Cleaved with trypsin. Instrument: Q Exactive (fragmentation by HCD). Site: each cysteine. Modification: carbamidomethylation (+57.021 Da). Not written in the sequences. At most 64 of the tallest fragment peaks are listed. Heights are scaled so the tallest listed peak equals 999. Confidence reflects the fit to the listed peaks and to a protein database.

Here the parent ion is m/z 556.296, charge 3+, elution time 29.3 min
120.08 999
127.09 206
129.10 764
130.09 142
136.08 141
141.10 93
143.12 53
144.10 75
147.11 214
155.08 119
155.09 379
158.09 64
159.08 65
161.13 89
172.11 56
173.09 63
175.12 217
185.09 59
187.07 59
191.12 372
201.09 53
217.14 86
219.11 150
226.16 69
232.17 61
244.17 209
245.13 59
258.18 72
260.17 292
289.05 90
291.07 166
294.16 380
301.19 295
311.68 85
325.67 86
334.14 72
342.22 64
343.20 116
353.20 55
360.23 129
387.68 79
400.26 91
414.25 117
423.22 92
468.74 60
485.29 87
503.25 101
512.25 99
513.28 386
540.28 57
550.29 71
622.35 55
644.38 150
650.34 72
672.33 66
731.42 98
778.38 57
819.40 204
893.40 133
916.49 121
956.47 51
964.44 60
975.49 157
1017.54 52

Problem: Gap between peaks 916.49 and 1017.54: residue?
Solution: Here the gap is 101.05, a match for threonine (T) with its residue mass of 101.05.

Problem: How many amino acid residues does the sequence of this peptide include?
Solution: The peptide is 15 residues long.

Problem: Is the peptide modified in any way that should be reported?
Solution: Modifications to report: none.

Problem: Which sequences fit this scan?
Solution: RDLQHTGQSPFVGPK
Estimated probability: 0.99
Other possibilities: none found

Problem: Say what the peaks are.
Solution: imm(F) = 120.08, y1-H2O = 129.10, b4 = 513.28, y3 = 301.19, y1 = 147.11, y2 = 244.17, y6 = 644.38, y1-NH3 = 130.09, y9 = 916.49, b9-H2O²⁺ = 503.25, b9²⁺ = 512.25, y7 = 731.42, y4 = 400.26, a4 = 485.29, b5²⁺ = 325.67, b5 = 650.34, prec-H2O³⁺ = 550.29, y2-H2O = 226.16, b8²⁺ = 468.74, a5 = 622.35, y10 = 1017.54

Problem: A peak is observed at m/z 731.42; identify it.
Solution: m/z 731.42 is labelled y7, which refers to the last 7 residues (SPFVGPK), charge 1+.

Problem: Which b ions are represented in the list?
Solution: b4, b5, b8 and b9.

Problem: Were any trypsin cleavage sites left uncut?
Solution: The missed-cleavage count is 1, with no cut after R1.